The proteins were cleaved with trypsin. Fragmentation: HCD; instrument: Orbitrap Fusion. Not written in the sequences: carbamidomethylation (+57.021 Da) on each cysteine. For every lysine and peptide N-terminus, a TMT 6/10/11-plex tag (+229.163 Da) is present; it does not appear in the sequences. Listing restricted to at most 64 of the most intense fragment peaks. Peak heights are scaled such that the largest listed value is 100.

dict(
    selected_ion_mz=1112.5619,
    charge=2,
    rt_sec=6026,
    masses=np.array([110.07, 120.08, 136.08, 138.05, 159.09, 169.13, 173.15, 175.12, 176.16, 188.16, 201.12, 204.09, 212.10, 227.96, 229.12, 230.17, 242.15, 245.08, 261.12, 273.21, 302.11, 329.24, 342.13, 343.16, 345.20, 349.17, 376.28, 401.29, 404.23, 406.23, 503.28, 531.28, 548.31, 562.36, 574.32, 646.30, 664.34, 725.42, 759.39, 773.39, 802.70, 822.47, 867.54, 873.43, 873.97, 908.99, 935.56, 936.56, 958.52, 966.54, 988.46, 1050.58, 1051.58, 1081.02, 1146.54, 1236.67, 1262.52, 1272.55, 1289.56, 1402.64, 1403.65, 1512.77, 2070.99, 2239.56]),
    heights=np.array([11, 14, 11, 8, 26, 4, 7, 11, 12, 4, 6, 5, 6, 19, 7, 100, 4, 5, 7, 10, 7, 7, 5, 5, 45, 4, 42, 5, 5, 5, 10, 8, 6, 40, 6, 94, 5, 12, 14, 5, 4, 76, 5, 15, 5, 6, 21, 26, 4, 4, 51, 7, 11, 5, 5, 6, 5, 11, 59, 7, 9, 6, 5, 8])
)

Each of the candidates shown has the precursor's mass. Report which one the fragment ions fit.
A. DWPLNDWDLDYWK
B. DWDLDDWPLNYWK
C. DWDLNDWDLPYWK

Choose C, DWDLNDWDLPYWK. Tally of matched b and y ions: 5 for A, 8 for B and 15 for C.

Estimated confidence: 0.99
What each peak is:
376.28  y1
562.36  y2
725.42  y3
822.47  y4
935.56  y5
1050.58  y6
1236.67  y7
345.20  b1
531.28  b2
646.30  b3
759.39  b4
873.43  b5
988.46  b6
1289.56  b8
1402.64  b9
503.28  a2
201.12  internal-DL-CO
229.12  internal-DL
261.12  internal-PY
302.11  internal-WD
343.16  internal-DLN
136.08  Imm-Y
159.09  Imm-W
230.17  whole tag
1403.65  b9 iso1